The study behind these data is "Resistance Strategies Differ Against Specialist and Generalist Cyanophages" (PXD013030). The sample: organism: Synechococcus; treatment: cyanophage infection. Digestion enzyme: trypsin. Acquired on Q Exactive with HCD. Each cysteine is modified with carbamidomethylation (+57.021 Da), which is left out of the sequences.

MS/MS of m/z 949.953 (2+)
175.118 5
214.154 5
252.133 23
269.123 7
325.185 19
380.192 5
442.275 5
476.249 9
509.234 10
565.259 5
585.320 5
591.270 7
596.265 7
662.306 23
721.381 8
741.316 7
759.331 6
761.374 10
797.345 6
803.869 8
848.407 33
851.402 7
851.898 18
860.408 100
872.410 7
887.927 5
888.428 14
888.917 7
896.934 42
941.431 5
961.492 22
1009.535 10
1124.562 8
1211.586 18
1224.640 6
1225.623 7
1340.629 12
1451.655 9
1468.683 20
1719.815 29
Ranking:
1. (+42.01)-M(+15.99)IQQESYLSVADNSGAK	highly likely, 90%
PTMs: acetylation on the N-terminus and oxidation on M1
Matched intensity: 31%
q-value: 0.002
Neutral mass: 1897.891 Da
Annotated peaks: 848.407 y9+ | 662.306 y7+ | 961.492 y10+ | 1468.683 y14+ | 1211.586 y12+ | 1340.629 y13+ | 761.374 y8+ | 1451.655 y14-NH3+ | 476.249 y5+ | 1124.562 y11+ | 591.270 y6+ | 941.431 prec-NH3++